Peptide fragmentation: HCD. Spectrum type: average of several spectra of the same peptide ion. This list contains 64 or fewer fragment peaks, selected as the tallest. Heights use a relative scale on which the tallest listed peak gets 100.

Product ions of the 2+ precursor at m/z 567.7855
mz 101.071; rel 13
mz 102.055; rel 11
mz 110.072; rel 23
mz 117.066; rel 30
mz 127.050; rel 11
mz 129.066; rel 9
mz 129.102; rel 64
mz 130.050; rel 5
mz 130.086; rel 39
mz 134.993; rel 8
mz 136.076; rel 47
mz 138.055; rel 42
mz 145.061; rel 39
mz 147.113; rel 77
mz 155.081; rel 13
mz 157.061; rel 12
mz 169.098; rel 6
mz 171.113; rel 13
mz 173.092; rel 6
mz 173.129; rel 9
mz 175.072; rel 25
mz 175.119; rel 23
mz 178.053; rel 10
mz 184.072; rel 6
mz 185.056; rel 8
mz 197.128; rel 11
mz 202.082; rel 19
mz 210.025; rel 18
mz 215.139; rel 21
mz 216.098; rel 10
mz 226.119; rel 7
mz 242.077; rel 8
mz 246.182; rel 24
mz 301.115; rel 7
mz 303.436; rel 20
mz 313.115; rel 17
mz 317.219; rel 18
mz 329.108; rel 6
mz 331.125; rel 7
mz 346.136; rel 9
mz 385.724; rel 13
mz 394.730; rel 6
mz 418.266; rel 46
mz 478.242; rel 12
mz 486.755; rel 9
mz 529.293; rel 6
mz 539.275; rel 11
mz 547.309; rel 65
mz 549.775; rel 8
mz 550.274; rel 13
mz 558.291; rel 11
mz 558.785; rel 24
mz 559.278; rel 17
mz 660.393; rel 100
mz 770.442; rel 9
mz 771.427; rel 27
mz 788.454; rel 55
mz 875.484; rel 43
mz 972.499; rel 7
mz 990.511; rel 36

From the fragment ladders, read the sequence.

The uncharged mass of the precursor at m/z 567.7855 (2+) is 1133.556 Da.

y-ion series, C-terminus onward, starting at 19.018 (water plus a proton):
y1 147.113: +128.095 = K
y2 246.182: +99.069 = V
y3 317.219: +71.037 = A
y4 418.266: +101.047 = T
y5 547.309: +129.043 = E
y6 660.393: +113.084 = L/I
y7 788.454: +128.061 = Q
y8 875.484: +87.030 = S
y9 990.511: +115.027 = maybe D
Going from the last y ion to the whole peptide (MH+): 144.05 = a gap that could be G + S

Combined: [144.05][115.027]SQLETAVK. These steps give only the mass of each gap. Any L could be I.

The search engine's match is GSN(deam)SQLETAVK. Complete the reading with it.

GS weighs 144.053, for the gap of 144.05.
N(deam) weighs 115.027, for the gap of 115.027.
The peptide's calculated mass is 1133.556 Da.

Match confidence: confident, 99%
Annotated peaks:
- 101.07: imm(Q)
- 102.06: imm(E)
- 117.07: a2
- 127.05: b2-H2O
- 129.10: y1-H2O
- 130.09: y1-NH3
- 145.06: b2
- 147.11: y1
- 155.08: int. TA-H2O
- 171.11: int. AV
- 173.09: int. TA
- 216.10: int. SQ
- 242.08: b3-H2O
- 246.18: y2
- 313.12: int. N(deam)SQ-H2O
- 317.22: y3
- 329.11: b4-H2O
- 331.13: int. N(deam)SQ
- 385.72: y7-H2O^2+
- 394.73: y7^2+
- 418.27: y4
- 486.76: y9-H2O^2+
- 539.28: y10^2+
- 547.31: y5
- 558.79: precursor-H2O^2+
- 559.28: precursor-NH3^2+
- 660.39: y6
- 770.44: y7-H2O
- 771.43: y7-NH3
- 788.45: y7
- 875.48: y8
- 972.50: y9-H2O
- 990.51: y9